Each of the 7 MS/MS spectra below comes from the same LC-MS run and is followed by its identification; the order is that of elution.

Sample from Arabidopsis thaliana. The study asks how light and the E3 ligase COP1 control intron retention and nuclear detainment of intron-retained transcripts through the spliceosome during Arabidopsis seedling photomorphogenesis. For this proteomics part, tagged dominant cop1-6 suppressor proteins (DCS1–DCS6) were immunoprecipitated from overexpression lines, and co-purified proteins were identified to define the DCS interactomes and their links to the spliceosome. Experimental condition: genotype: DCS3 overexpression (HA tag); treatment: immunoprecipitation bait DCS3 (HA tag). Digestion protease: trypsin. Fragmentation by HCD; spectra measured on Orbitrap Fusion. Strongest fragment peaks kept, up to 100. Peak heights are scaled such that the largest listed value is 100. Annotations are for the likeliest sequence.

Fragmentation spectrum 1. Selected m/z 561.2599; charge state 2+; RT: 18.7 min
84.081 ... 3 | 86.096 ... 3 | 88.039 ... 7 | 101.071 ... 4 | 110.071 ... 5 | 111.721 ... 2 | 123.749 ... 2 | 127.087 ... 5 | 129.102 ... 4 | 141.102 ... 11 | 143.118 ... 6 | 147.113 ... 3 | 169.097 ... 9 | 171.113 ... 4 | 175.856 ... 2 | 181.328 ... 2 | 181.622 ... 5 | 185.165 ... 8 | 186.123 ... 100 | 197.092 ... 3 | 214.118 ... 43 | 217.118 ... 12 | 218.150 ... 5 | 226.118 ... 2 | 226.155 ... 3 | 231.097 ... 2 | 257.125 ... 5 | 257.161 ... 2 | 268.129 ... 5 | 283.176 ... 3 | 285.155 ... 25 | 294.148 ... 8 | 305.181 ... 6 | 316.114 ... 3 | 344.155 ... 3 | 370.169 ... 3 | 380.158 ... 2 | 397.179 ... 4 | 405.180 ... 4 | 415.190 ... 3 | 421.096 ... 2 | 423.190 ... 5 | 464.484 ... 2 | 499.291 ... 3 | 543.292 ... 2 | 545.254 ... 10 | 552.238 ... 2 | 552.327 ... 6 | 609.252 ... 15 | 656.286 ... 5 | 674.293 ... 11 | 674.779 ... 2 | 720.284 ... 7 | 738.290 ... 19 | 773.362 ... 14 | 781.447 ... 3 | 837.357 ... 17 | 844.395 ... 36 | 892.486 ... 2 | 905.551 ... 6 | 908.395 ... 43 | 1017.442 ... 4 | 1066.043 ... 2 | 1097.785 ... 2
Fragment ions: 147.113 (y1); 294.148 (y2); 423.190 (y3); 552.238 (y4); 609.252 (y5); 738.290 (y6); 837.357 (y7); 908.395 (y8); 214.118 (b2); 285.155 (b3); 129.102 (y1-H2O); 405.180 (y3-H2O); 545.254 (y5-CH4SO); 674.293 (y6-CH4SO); 720.284 (y6-H2O); 773.362 (y7-CH4SO); 197.092 (b2-NH3); 268.129 (b3-NH3); 186.123 (a2); 257.161 (a3); 143.118 (int(VA-CO)); 171.113 (int(VA)); 316.114 (int(EGE)); 84.081 (K-NH3 immonium)
Top candidate: NVAVEGEEM[Oxidation]K
Match probability: 99%
Competing matches: none close
Theoretical neutral mass: 1120.5070 Da
Precursor mass error: -1.6 ppm

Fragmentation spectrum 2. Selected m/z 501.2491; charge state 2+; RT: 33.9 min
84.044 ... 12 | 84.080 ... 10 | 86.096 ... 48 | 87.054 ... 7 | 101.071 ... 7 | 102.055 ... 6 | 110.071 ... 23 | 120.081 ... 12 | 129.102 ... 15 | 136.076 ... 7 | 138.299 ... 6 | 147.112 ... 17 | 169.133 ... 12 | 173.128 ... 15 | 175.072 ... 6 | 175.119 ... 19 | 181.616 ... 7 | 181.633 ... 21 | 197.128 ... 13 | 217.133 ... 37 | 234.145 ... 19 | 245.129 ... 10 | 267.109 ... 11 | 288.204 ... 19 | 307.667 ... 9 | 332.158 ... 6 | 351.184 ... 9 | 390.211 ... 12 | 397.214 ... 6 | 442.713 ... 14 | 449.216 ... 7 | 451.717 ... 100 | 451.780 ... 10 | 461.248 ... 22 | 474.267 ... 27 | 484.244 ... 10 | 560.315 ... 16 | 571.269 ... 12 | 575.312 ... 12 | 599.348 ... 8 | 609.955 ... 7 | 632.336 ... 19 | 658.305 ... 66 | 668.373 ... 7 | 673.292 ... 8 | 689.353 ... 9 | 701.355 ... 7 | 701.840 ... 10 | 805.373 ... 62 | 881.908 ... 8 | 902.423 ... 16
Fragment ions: 147.112 (y1); 234.145 (y2); 397.214 (y3); 484.244 (y4); 571.269 (y5); 658.305 (y6); 805.373 (y7); 902.423 (y8); 451.717 (y8 2+); 197.128 (b2); 129.102 (y1-H2O); 442.713 (y8-H2O 2+); 169.133 (a2); 175.072 (int(SS)); 217.133 (int(PF-CO)); 245.129 (int(PF)); 332.158 (int(PFS)); 84.080 (K-NH3 immonium); 120.081 (F immonium); 136.076 (Y immonium)
Top candidate: VPFSSSYSK
Match probability: 99%
Competing matches: none close
Theoretical neutral mass: 1000.4866 Da
Precursor mass error: -2.9 ppm

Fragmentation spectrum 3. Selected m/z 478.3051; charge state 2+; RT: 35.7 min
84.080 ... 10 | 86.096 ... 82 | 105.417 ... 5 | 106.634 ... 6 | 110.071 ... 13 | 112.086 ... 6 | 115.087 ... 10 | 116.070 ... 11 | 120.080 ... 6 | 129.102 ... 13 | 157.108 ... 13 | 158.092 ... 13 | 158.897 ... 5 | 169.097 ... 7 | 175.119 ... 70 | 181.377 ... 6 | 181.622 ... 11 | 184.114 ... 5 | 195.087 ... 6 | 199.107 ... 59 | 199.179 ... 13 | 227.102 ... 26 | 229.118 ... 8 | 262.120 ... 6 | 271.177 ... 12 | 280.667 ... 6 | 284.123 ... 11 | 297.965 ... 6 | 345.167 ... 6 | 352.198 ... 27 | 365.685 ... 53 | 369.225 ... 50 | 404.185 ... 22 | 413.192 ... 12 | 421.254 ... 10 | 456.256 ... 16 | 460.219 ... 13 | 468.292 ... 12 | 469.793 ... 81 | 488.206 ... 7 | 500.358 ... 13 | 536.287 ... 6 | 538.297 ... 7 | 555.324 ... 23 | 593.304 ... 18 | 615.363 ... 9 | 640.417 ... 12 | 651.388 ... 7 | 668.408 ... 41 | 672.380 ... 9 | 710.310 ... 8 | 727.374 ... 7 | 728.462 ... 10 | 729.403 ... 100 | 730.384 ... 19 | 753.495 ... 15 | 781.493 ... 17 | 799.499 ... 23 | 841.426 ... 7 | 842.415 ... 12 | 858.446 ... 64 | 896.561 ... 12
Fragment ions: 175.119 (y1); 500.358 (y4); 728.462 (y6); 799.499 (y7); 456.256 (b4); 555.324 (b5); 668.408 (b6); 781.493 (b7); 157.108 (y1-H2O); 158.092 (y1-NH3); 271.177 (y2-NH3); 538.297 (b5-NH3); 651.388 (b6-NH3); 640.417 (a6); 753.495 (a7); 469.793 (p-NH3 2+); 86.096 (L/I immonium); 112.086 (R-NH3 immonium)
Top candidate: RAVEVLLR
Match probability: 98%
Competing matches: none close
Theoretical neutral mass: 954.5974 Da
Precursor mass error: -1.9 ppm

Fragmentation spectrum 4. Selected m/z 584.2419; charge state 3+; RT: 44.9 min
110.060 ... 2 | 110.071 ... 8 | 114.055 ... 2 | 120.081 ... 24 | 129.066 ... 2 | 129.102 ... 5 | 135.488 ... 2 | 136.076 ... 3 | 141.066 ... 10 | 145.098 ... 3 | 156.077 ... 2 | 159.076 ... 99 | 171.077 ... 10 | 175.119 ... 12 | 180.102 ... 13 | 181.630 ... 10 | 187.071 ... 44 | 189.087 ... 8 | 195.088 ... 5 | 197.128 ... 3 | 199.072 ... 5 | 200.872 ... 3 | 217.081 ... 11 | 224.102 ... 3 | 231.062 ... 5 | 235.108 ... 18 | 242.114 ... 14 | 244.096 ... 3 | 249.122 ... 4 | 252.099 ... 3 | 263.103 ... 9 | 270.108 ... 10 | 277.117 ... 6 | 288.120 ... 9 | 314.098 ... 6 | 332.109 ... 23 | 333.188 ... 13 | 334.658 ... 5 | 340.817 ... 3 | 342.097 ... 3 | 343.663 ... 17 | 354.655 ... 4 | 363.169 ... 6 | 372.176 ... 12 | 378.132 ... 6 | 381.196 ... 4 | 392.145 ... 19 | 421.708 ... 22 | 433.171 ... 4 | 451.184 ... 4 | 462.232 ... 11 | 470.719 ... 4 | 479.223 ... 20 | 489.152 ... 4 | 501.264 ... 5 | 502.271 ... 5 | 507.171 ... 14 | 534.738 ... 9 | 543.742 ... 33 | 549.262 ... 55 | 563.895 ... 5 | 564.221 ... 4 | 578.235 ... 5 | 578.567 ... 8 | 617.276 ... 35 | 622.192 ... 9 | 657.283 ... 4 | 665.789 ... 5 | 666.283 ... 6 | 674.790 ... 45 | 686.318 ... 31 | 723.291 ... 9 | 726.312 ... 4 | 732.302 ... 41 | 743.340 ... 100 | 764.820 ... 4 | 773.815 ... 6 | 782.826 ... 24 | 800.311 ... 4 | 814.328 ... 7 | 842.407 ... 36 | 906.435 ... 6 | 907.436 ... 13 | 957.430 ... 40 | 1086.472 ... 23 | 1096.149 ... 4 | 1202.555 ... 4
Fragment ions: 175.119 (y1); 333.188 (y3); 462.232 (y4); 549.262 (y5); 686.318 (y6); 343.663 (y6 2+); 743.340 (y7); 372.176 (y7 2+); 842.407 (y8); 421.708 (y8 2+); 957.430 (y9); 479.223 (y9 2+); 1086.472 (y10); 543.742 (y10 2+); 617.276 (y11 2+); 674.790 (y12 2+); 732.302 (y13 2+); 782.826 (y14 2+); 187.071 (b2); 288.120 (b3); 334.658 (y6-H2O 2+); 726.312 (y7-NH3); 363.169 (y7-H2O 2+); 534.738 (y10-H2O 2+); 665.789 (y12-H2O 2+); 666.283 (y12-NH3 2+); 723.291 (y13-H2O 2+); 773.815 (y14-H2O 2+); 270.108 (b3-H2O); 159.076 (a2); 578.235 (p-H2O 3+); 578.567 (p-NH3 3+); 189.087 (int(TD-CO)); 195.088 (int(GH)); 199.072 (int(TD-H2O)); 217.081 (int(TD)); 231.062 (int(DD)); 235.108 (int(DF-CO)); 249.122 (int(FE-CO)); 263.103 (int(DF)); 277.117 (int(FE)); 314.098 (int(TDD-H2O)); 332.109 (int(TDD)); 392.145 (int(DFE)); 507.171 (int(DDFE)); 110.071 (H immonium); 120.081 (F immonium)
Top candidate: DATDDFEDVGHSESAR
Match probability: 99%
Competing matches: none close
Theoretical neutral mass: 1749.7078 Da
Precursor mass error: -2.2 ppm

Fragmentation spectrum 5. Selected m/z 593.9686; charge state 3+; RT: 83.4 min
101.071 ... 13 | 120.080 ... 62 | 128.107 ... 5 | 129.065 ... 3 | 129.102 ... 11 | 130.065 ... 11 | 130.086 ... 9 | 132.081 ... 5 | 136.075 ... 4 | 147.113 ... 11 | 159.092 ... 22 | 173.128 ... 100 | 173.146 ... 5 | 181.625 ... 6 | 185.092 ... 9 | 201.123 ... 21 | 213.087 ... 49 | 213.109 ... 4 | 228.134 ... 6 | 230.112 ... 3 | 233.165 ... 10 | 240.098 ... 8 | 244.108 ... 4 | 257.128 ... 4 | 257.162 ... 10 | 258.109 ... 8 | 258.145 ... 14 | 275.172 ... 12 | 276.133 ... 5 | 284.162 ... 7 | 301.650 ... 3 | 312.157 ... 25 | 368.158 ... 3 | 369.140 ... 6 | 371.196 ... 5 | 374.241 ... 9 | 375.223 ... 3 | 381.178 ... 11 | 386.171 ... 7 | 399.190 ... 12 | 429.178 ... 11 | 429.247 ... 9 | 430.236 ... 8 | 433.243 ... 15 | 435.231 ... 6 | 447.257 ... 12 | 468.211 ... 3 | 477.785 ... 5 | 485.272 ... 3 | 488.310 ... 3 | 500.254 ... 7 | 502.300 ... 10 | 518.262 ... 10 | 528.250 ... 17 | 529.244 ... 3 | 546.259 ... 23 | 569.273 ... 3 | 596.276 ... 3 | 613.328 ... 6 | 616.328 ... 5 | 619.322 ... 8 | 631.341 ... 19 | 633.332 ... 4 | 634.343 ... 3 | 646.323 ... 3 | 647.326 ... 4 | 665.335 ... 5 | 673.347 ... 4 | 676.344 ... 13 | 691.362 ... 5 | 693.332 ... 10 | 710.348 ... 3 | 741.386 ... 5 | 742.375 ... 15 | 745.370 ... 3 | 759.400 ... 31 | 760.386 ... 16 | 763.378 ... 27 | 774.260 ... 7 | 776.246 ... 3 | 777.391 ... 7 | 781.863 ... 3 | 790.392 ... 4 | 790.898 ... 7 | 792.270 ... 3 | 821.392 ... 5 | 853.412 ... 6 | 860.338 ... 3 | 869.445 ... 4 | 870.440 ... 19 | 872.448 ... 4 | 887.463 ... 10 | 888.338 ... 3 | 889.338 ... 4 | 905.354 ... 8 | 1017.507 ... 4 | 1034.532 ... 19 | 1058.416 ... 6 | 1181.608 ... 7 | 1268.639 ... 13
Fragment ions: 147.113 (y1); 275.172 (y2); 374.241 (y3); 502.300 (y4); 631.341 (y5); 759.400 (y6); 887.463 (y7); 1034.532 (y8); 1181.608 (y9); 1268.639 (y10); 790.392 (y13 2+); 201.123 (b2); 129.102 (y1-H2O); 130.086 (y1-NH3); 257.162 (y2-H2O); 258.145 (y2-NH3); 485.272 (y4-NH3); 613.328 (y5-H2O); 741.386 (y6-H2O); 742.375 (y6-NH3); 371.196 (y6-H2O 2+); 869.445 (y7-H2O); 870.440 (y7-NH3); 435.231 (y7-H2O 2+); 1017.507 (y8-NH3); 173.128 (a2); 185.092 (int(PD-CO)); 213.087 (int(PD)); 228.134 (int(QV)); 230.112 (int(QE-CO)); 240.098 (int(QE-H2O)); 258.109 (int(QE)); 276.133 (int(FQ)); 312.157 (int(VPD)); 368.158 (int(QQE-H2O)); 386.171 (int(QQE)); 399.190 (int(PDVS)); 546.259 (int(PDVSF)); 101.071 (Q immonium); 120.080 (F immonium); 790.898 (y13 2+ iso1)
Top candidate: TVPDVSFFQQEQVQK
Match probability: 99%
Competing matches: none close
Theoretical neutral mass: 1778.8839 Da
Precursor mass error: +0.0 ppm
From protein: (thale cress) hypothetical protein (At2g30710, A0A178VNP5)
Residues: 211-225
Likely interfering peptide: FIEQQVTNSGWIVEK (3+), giving 375.223 (y3); 488.310 (y4); 518.262 (b4); 646.323 (b5)

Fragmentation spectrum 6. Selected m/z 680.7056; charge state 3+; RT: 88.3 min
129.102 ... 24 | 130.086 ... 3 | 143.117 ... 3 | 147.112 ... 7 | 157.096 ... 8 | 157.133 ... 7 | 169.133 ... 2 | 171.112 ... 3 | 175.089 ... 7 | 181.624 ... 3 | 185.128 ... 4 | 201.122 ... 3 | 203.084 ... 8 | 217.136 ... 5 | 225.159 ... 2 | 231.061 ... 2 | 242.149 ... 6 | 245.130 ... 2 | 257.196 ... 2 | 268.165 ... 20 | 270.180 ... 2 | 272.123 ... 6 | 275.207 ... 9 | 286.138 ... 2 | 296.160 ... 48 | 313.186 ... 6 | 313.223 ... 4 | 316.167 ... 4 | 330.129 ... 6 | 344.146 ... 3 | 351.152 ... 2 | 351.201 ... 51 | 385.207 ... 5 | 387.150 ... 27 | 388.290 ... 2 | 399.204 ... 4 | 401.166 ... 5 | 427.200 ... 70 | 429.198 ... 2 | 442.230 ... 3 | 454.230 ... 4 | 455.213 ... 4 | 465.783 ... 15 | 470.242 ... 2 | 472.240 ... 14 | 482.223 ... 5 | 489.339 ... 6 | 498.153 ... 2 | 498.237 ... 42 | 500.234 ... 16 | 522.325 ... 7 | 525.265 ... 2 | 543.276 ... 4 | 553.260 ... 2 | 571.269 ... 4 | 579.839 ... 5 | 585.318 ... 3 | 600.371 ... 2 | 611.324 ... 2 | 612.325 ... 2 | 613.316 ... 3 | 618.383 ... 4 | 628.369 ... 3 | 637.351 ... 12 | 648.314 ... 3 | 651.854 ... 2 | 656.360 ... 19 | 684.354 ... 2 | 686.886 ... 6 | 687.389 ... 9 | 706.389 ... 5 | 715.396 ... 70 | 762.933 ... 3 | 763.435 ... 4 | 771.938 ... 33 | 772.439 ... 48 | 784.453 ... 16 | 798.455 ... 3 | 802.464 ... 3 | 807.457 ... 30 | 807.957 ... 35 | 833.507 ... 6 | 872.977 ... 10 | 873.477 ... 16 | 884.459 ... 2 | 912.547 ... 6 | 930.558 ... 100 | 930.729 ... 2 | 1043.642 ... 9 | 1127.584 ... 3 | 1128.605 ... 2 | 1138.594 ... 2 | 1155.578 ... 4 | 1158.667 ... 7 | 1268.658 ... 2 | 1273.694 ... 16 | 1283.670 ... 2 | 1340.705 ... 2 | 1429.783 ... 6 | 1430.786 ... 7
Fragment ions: 147.112 (y1); 275.207 (y2); 388.290 (y3); 489.339 (y4); 618.383 (y5); 833.507 (y7); 930.558 (y8); 465.783 (y8 2+); 1043.642 (y9); 522.325 (y9 2+); 1158.667 (y10); 579.839 (y10 2+); 1273.694 (y11); 637.351 (y11 2+); 686.886 (y12 2+); 1429.783 (y13); 715.396 (y13 2+); 771.938 (y14 2+); 807.457 (y15 2+); 872.977 (y16 2+); 296.160 (b3); 427.200 (b4); 498.237 (b5); 611.324 (b6); 129.102 (y1-H2O); 130.086 (y1-NH3); 257.196 (y2-H2O); 600.371 (y5-H2O); 912.547 (y8-H2O); 706.389 (y13-H2O 2+); 762.933 (y14-H2O 2+); 798.455 (y15-H2O 2+); 268.165 (a3); 399.204 (a4); 470.242 (a5); 143.117 (int(IG-CO)); 157.096 (int(GV)); 157.133 (int(AI-CO)); 171.112 (int(IG)); 175.089 (int(MA-CO)); 185.128 (int(AI)); 203.084 (int(MA)); 217.136 (int(IM-CO)); 231.061 (int(DD)); 242.149 (int(AIG)); 245.130 (int(IM)); 270.180 (int(IGV)); 272.123 (int(GVD)); 313.186 (int(PSK)); 316.167 (int(AIM)); 330.129 (int(VDD)); 344.146 (int(DDI)); 385.207 (int(IGVD)); 387.150 (int(GVDD)); 442.230 (int(PSKE)); 543.276 (int(PSKET)); 656.360 (int(PSKETL)); 687.389 (y12 2+ iso1); 763.435 (y14-H2O 2+ iso1); 772.439 (y14 2+ iso1); 807.957 (y15 2+ iso1); 873.477 (y16 2+ iso1); 1430.786 (y13 iso1)
Top candidate: [Gln->pyro-Glu]-QAIMAIGVDDIPSKETLKK
Match probability: 99%
Competing matches: none close
Theoretical neutral mass: 2039.0973 Da
Precursor mass error: -1.1 ppm

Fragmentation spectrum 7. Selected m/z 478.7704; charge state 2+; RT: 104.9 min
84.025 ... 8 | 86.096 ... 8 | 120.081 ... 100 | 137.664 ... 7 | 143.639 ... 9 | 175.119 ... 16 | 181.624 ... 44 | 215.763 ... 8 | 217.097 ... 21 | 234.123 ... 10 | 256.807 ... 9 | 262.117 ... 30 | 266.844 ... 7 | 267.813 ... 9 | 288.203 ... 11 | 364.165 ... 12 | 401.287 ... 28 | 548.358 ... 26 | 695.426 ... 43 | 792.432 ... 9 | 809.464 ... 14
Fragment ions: 175.119 (y1); 288.203 (y2); 401.287 (y3); 548.358 (y4); 695.426 (y5); 809.464 (y6); 262.117 (b2); 792.432 (y6-NH3); 234.123 (a2); 86.096 (L/I immonium); 120.081 (F immonium)
Top candidate: FNFFLLR
Match probability: 99%
Competing matches: none close
Theoretical neutral mass: 955.5280 Da
Precursor mass error: -1.8 ppm
From protein: Serine/threonine-protein phosphatase PP1 isozyme 6 (TOPP6, P48486)
Residues: 113-119